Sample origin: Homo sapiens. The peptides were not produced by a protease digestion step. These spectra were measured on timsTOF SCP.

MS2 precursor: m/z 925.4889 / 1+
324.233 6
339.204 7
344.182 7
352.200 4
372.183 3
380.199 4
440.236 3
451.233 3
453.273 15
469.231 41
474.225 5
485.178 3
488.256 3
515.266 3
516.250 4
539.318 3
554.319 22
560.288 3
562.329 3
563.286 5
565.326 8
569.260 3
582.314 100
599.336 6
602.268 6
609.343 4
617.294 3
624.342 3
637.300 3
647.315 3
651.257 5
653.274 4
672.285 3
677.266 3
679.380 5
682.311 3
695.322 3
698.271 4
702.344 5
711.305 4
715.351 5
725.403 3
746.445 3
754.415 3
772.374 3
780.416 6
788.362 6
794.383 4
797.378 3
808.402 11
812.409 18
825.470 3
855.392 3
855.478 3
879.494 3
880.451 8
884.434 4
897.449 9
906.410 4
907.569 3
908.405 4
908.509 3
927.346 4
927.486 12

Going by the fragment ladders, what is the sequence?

The precursor appears at m/z 925.4889 with charge 1+; its neutral mass is 924.482 Da.

y ladder from the C-terminus, baseline water + proton = 19.018:
y? 344.182: +325.164 = unidentified residues
y? 602.268: +258.086 = maybe E + E
y? 715.351: +113.083 = L/I
y? 812.409: +97.058 = P
The whole peptide (MH+) lies 113.08 above the last y ion, matching L/I

b ladder, read from the N-terminal end, beginning with a proton (1.007):
b? 324.233: +323.226 = unidentified residues
b? 453.273: +129.040 = E
b? 582.314: +129.041 = E
b? 679.380: +97.066 = P
Remainder from the last b ion to MH+ minus water: 228.10 = a gap that may be D + L/I, or E + V, or M + P, or N + N (this step gives no order)

The steps fix LPLEEP<228.10>, where a mass stands for residues that they leave open. I and L are not distinguished.

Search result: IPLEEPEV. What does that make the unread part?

228.10 Da is EV, whose residues add up to 228.111.
Its calculated mass is 924.480 Da, and the precursor gives 924.482.

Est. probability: 99%
Assigned peaks:
- 324.233: b3
- 344.182: y3
- 372.183: internal LEE
- 453.273: b4
- 469.231: internal PLEE
- 554.319: a5
- 582.314: b5
- 602.268: y5
- 679.380: b6
- 695.322: internal PLEEPE
- 715.351: y6
- 780.416: a7
- 794.383: y7-H2O
- 808.402: b7
- 812.409: y7